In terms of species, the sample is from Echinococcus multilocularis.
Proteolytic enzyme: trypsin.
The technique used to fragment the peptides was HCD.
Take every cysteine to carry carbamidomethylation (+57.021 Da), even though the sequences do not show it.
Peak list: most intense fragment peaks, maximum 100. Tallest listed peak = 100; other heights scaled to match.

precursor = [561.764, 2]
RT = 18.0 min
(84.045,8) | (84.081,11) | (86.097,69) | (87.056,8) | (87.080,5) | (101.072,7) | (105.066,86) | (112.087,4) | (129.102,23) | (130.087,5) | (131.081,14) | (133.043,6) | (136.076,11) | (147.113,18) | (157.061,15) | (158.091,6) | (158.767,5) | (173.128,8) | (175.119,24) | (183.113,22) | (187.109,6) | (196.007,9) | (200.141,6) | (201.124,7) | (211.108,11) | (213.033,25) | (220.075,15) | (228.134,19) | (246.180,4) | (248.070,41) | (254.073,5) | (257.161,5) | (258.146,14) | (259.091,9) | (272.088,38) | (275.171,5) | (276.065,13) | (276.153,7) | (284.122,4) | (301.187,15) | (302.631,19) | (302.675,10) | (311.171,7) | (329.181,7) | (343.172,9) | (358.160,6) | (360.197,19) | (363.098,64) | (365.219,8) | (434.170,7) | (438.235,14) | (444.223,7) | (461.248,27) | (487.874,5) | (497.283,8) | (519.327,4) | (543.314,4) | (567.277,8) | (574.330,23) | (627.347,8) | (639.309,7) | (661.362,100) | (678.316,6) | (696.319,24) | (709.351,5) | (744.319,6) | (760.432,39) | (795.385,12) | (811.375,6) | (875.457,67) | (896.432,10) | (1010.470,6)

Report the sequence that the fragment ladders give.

With m/z 561.764 and charge 2+, the precursor has a neutral mass of 1121.513 Da.

Starting from water plus a proton (19.018), the y series reads from the C-terminus:
y1 175.119: +156.101 = R
y3 360.197: +185.078 = a gap that fits A + N, or G + Q (order open)
y4 461.248: +101.051 = T
y5 574.330: +113.082 = L/I
y6 661.362: +87.032 = S
y7 760.432: +99.070 = V
y8 875.457: +115.025 = D
Gap between the last y ion and the whole peptide (MH+): 247.06 = a gap that fits C(+57.02) + S (order open)

b ions, from the N-terminus, starting at a proton (1.007):
b2 248.070: +247.063 = a gap that fits C(+57.02) + S (order open)
b3 363.098: +115.028 = D

That gives (247.063 Da)DVSLT(185.078 Da)R; these steps do not settle the rest. L is written for L/I.

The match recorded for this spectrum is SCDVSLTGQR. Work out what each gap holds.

247.063 Da is SC[+57.0215], whose residues add up to 247.063.
185.078 Da is GQ, whose residues add up to 185.080.
The whole peptide comes to 1121.514 Da, against 1121.513 measured.

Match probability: 99%
What each peak is:
84.045 immonium Q-NH3
86.097 immonium L/I
101.072 immonium Q
112.087 immonium R-NH3
133.043 immonium C(cam)
158.091 y1-NH3
173.128 int SL-CO
175.119 y1
183.113 int SL-H2O
187.109 int VS
201.124 int SL
220.075 a2
248.070 b2
276.065 int CD
343.172 y3-NH3
360.197 y3
363.098 b3
438.235 y8++
444.223 y4-NH3
461.248 y4
574.330 y5
661.362 y6
760.432 y7
875.457 y8
Looks chimeric with: LNTVEEYQK/2 at m/z 562.29, with y1 147.113, b2 228.134, y2 275.171, b3 329.181, y4 567.277, y5 696.319, y6 795.385, y7 896.432